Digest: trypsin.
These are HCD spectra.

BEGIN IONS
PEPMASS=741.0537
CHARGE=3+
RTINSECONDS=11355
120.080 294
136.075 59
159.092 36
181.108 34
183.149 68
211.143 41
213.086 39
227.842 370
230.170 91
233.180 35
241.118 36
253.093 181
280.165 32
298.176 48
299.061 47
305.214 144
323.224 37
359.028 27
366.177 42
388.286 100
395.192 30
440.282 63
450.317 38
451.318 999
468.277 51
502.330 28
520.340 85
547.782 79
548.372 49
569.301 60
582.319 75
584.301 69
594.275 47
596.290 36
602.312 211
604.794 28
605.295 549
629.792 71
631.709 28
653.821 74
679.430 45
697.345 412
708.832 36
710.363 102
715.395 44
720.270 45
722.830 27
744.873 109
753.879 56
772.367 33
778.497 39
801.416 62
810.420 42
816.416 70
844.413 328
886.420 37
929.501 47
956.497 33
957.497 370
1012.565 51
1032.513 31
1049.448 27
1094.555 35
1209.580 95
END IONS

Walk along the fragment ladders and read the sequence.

The precursor sits at m/z 741.0537 with charge 3+, so the neutral mass is 2220.139 Da.

y ladder, starting at 19.018 for water plus a proton, read from the C-terminus:
y1 451.318: +432.300 = K(+304.21)
y2 602.312: +150.994 = C(+47.98)
y3 715.395: +113.083 = L/I
y? 1012.565: +297.170 = an unassigned stretch
What is left from the last y ion to MH+: 1208.58 = an unassigned stretch

b series, reading in from the N-terminus, initial value a proton (1.007):
b1 468.277: +467.270 = Y with the terminal +304.21
b2 582.319: +114.042 = N
b3 697.345: +115.026 = D
b4 844.413: +147.068 = F
b5 957.497: +113.084 = L/I
b6 1094.555: +137.058 = H
b7 1209.580: +115.025 = D

What the steps support is [TMTpro]-YNDFLHD[297.170]LC[Trioxidation]K[TMTpro]; they leave the rest open. L stands for leucine or isoleucine, which have the same mass.

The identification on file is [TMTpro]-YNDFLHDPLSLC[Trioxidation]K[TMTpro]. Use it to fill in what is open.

297.170: PLS, 297.169 by calculation
Calculated mass 2220.138 Da; observed 2220.139 Da.

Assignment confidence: 0.90
Marked peaks: 451.318: y(1) +K[TMTpro], 602.312: y(2) +C[Trioxidation], 715.395: y(3) +L, 1012.565: y(6) +PLS, 468.277: b(1) +[TMTpro]-Y, 582.319: b(2) +N, 697.345: b(3) +D, 844.413: b(4) +F, 957.497: b(5) +L, 1094.555: b(6) +H, 547.782: b(6)²⁺, 1209.580: b(7) +D, 605.295: b(7)²⁺, 653.821: b(8)²⁺ +P, 710.363: b(9)²⁺ +L, 753.879: b(10)²⁺ +S, 810.420: b(11)²⁺ +L, 584.301: y(2)-H2O, 596.290: b(7)-H2O²⁺, 744.873: b(10)-H2O²⁺, 801.416: b(11)-H2O²⁺, 440.282: a(1), 816.416: a(4), 929.501: a(5), 183.149: internal PL-CO, 211.143: internal PL, 213.086: internal DP, 253.093: internal HD, 280.165: internal PLS-H2O, 298.176: internal PLS, 366.177: internal LHD, 120.080: immonium F, 136.075: immonium Y, 305.214: whole tag